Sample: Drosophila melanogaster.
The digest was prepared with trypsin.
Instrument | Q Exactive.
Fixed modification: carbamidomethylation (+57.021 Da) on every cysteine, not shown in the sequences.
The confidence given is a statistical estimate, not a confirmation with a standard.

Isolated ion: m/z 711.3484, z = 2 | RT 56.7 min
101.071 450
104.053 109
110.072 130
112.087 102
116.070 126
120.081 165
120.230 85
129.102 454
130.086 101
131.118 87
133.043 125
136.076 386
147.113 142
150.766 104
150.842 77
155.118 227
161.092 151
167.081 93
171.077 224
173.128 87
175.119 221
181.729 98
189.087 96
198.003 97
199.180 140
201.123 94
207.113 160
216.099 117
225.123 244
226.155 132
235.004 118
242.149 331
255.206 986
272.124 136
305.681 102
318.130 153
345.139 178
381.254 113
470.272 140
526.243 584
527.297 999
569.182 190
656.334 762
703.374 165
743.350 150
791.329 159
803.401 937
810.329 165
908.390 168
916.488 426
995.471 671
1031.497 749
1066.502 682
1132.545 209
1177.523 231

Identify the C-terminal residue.
The residue is arginine (R).

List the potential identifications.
{"STTTDLFEGPTPR": 0.99}

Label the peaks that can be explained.
R-NH3 immonium = 112.087, F immonium = 120.081, a2 = 161.092, b2-H2O = 171.077, y1 = 175.119, b2 = 189.087, b3-H2O = 272.124, int(TTD) = 318.130, y4 = 470.272, y5 = 527.297, y6 = 656.334, y7 = 803.401, y8 = 916.488

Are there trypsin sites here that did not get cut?
None present.

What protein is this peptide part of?
Sugar phosphate phosphatase (BG:DS03023.2, Q9V3Z7), residues 12 to 24.

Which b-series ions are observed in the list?
b2.